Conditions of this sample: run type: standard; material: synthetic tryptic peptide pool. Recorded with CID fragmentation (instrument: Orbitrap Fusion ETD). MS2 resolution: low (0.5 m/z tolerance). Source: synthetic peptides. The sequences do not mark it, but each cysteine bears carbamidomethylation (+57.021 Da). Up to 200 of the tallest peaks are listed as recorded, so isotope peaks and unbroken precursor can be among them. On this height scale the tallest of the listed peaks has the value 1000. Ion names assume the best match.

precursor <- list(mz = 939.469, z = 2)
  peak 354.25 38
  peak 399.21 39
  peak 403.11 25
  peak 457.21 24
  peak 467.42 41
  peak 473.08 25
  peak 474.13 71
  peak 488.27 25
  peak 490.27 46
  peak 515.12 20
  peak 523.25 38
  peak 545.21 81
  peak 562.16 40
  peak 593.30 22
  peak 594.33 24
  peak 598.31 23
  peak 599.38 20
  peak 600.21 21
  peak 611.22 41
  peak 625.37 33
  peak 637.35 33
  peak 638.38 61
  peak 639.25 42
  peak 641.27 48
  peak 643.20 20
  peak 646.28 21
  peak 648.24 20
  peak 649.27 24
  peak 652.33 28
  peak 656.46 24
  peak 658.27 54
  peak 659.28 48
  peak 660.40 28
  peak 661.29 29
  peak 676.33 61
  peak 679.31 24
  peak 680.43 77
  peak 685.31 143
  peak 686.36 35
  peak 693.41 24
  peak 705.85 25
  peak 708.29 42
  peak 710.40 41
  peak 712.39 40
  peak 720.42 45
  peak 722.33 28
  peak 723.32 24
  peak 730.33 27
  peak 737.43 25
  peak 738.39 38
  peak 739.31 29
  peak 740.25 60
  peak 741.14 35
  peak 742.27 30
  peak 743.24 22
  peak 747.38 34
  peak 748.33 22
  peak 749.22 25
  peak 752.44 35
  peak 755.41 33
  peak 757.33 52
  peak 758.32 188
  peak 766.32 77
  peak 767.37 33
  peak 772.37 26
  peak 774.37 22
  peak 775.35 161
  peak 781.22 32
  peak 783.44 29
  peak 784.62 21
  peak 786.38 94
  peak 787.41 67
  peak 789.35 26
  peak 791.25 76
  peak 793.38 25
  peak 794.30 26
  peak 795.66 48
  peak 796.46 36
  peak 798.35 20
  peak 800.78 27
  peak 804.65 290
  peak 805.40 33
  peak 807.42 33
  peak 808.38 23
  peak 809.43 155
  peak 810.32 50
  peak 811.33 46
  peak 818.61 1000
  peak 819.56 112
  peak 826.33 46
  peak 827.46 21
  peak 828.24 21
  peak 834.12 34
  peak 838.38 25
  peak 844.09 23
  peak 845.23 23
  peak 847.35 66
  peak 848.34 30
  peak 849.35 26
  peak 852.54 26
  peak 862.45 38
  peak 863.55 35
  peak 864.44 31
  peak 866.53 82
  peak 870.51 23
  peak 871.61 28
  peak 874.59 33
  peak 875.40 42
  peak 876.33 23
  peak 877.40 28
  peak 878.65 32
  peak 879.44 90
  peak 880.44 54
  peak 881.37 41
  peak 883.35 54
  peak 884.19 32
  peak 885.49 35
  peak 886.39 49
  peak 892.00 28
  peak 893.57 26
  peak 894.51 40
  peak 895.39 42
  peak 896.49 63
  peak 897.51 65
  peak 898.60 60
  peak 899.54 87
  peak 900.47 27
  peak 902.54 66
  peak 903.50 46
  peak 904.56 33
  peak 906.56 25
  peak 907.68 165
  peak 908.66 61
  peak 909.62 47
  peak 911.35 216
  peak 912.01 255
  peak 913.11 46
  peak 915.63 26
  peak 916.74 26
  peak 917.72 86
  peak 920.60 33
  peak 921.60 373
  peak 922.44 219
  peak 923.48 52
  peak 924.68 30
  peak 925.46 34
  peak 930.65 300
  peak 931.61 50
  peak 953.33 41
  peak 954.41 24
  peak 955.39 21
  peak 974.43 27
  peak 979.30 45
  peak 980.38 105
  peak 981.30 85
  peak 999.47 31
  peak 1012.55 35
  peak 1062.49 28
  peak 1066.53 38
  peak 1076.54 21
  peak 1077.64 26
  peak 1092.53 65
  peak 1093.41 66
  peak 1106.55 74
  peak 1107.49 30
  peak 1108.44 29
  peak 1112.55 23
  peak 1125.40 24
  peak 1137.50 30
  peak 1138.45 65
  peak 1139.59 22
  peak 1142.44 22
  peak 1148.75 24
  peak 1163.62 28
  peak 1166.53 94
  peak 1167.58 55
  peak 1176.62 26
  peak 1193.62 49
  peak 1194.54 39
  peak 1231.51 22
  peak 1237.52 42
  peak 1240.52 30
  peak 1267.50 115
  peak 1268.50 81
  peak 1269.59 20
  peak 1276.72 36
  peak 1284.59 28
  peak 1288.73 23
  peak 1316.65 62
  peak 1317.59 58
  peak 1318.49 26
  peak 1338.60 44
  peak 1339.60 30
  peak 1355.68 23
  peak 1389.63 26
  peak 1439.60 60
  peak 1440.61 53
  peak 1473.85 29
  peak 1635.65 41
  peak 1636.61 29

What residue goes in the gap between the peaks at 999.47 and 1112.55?
Peak-to-peak difference 113.08; matches leucine or isoleucine (L/I), residue mass 113.08.

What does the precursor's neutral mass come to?
1876.923 Da, where the mass equals 2 times (m/z − 1.00728).

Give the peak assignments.
523.25,y4
766.32,y6
879.44,y7
980.38,y8
1166.53,y9
1267.50,y10
818.61,y14(2+)
712.39,b7
999.47,b9
1112.55,b10
1355.68,b12
809.43,y14-18(2+)
593.30,b6-18
930.65,parent-18(2+)
767.37,y6 isotope
1167.58,y9 isotope
1268.50,y10 isotope

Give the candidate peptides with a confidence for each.
EIPVTATWTLQDNFDK
Confidence: near certain
Not ruled out: nothing close

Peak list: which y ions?
y4, y6, y7, y8, y9, y10 and y14.

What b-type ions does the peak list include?
b7, b9, b10 and b12.

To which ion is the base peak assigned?
m/z: 818.61 | Ion: y14(2+) | Description: the last 14 residues (PVTATWTLQDNFDK), charge 2+